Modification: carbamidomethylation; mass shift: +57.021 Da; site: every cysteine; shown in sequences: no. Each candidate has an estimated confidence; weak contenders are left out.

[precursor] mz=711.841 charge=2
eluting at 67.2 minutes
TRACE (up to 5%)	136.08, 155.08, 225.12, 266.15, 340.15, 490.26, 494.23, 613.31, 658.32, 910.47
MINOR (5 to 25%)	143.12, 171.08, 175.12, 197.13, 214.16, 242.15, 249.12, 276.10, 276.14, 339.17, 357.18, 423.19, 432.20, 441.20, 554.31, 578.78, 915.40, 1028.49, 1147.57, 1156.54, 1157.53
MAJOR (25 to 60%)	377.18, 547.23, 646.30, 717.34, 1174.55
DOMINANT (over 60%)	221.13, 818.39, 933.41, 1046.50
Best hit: TFQLDTAVDRPC (0.99)
Mods: only the fixed ones | Monoisotopic mass: 1421.6609 Da | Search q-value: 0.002 | Protein: Laminin subunit alpha-5 (LAMA5, O15230) | Observed mass: 1421.667 Da | Peptide ends: one end was not made by the enzyme | Order not fixed by the main ion series: T1-F2, P11-C12
Matched peaks: 214.16 internal QL-CO, 221.13 a2, 242.15 internal QL, 249.12 b2, 276.10 y2, 276.14 internal FQ, 357.18 internal QLD, 377.18 b3, 432.20 y3, 490.26 b4, 547.23 y4, 578.78 y10-H2O(2+), 646.30 y5, 717.34 y6, 818.39 y7, 915.40 y8-H2O, 933.41 y8, 1028.49 y9-H2O, 1046.50 y9, 1147.57 b10, 1156.54 y10-H2O, 1157.53 y10-NH3, 1174.55 y10

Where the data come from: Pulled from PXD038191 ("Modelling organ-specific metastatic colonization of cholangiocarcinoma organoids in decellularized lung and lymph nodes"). Sampled organism(s): Homo sapiens. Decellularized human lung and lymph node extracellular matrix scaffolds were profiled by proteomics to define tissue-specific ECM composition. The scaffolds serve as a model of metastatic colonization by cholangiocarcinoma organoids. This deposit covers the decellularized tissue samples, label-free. The sample: material: decellularized lung tissue. The proteins had been digested by trypsin. Run on Orbitrap Fusion Lumos, fragmented with HCD.